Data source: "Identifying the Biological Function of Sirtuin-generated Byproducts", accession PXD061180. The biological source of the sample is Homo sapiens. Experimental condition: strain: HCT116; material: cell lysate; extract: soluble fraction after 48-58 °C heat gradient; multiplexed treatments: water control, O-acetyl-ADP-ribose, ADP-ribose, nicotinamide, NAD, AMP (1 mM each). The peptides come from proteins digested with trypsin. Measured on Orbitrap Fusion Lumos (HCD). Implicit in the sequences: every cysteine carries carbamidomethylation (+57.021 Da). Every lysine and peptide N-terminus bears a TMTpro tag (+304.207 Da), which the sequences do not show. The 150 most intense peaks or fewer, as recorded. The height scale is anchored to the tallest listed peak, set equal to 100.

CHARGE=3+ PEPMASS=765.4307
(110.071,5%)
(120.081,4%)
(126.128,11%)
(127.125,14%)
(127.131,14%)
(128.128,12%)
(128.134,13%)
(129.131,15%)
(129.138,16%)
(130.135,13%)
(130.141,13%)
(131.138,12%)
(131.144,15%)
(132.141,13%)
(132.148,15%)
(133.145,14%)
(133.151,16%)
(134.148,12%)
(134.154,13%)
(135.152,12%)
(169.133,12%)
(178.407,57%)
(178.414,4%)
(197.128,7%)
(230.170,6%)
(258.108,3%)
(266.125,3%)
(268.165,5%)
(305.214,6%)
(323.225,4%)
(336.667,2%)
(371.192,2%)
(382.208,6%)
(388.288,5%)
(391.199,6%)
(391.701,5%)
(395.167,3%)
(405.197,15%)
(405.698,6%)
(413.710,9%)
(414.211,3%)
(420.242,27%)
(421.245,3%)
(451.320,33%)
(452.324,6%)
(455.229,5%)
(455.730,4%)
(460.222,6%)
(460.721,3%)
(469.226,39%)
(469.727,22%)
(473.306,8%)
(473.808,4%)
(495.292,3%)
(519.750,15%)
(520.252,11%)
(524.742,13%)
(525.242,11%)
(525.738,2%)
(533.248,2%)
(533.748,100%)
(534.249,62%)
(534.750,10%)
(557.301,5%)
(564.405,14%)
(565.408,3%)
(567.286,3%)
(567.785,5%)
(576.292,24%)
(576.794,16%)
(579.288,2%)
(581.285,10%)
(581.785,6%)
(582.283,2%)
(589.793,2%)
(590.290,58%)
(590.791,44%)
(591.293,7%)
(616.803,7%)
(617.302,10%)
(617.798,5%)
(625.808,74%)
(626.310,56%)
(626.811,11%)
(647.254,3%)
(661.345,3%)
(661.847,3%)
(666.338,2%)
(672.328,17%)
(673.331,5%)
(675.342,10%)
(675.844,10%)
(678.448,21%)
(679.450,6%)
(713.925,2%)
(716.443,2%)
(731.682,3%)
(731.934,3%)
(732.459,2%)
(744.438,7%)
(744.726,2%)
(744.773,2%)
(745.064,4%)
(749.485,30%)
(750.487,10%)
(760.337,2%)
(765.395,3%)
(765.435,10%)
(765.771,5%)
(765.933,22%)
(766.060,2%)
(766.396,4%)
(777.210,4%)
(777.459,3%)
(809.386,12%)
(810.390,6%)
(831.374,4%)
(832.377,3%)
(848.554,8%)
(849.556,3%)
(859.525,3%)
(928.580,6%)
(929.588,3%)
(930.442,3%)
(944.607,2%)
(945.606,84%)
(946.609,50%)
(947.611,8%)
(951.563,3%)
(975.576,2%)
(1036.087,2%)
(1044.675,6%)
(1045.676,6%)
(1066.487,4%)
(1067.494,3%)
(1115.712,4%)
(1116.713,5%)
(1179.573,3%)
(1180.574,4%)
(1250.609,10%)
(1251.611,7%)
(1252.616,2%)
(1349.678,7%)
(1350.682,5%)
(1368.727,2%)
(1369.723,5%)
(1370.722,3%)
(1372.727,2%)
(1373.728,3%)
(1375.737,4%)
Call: N[Deamidated]HDHQEIAVPVANLK (confidence 99%)
Modified residues: deamidation on N1 | Molecular formula: C89[13C]14H166N24[15N]4O30 | Precursor error: +1.2 ppm | Organism: Homo sapiens
Assignments: Imm-H = 110.071, reporter = 126.128, reporter = 127.125, reporter = 127.131, reporter = 128.128, reporter = 128.134, reporter = 129.131, reporter = 129.138, reporter = 130.135, reporter = 130.141, reporter = 131.138, reporter = 131.144, reporter = 132.141, reporter = 132.148, reporter = 133.145, reporter = 133.151, reporter = 134.148, reporter = 134.154, reporter = 135.152, int. VP-CO = 169.133, int. VP = 197.128, int. QE = 258.108, int. HQ = 266.125, int. AVP = 268.165, cleaved tag = 305.214, b3++ = 336.667, int. QEI = 371.192, int. PVAN = 382.208, int. HQE = 395.167, b4++ = 405.197, b4++ 13C = 405.698, b1 = 420.242, b1 13C = 421.245, y1 = 451.320, y1 13C = 452.324, b5-H2O++ = 460.222, b5-H2O++ 13C = 460.721, b5++ = 469.226, b5++ 13C = 469.727, y6++ = 473.306, y6++ 13C = 473.808, int. PVANL = 495.292, b6-H2O++ = 524.742, b6-H2O++ 13C = 525.242, b6++ = 533.748, b6++ 13C = 534.249, b6++ 13C2 = 534.750, b2 = 557.301, y2 = 564.405, y2 13C = 565.408, b7-H2O++ = 581.285, b7-H2O++ 13C = 581.785, b7-H2O++ 13C2 = 582.283, b7++ = 590.290, b7++ 13C = 590.791, b7++ 13C2 = 591.293, b8-H2O++ = 616.803, b8-H2O++ 13C = 617.302, b8-H2O++ 13C2 = 617.798, b8++ = 625.808, b8++ 13C = 626.310, b8++ 13C2 = 626.811, b9-H2O++ = 666.338, b3 = 672.328, b3 13C = 673.331, b9++ = 675.342, b9++ 13C = 675.844, y3 = 678.448, y3 13C = 679.450, y4-NH3 = 732.459, y4 = 749.485, y4 13C = 750.487, prec+++ = 765.435, prec+++ 13C = 765.771, b4 = 809.386, b4 13C = 810.390, y5 = 848.554, y5 13C = 849.556, y6-NH3 = 928.580, y6-NH3 13C = 929.588, y6 = 945.606, y6 13C = 946.609, y6 13C2 = 947.611, y7 = 1044.675, y7 13C = 1045.676, b6 = 1066.487, b6 13C = 1067.494, y8 = 1115.712, y8 13C = 1116.713, b7 = 1179.573, b7 13C = 1180.574, b8 = 1250.609, b8 13C = 1251.611, b8 13C2 = 1252.616, b9 = 1349.678, b9 13C = 1350.682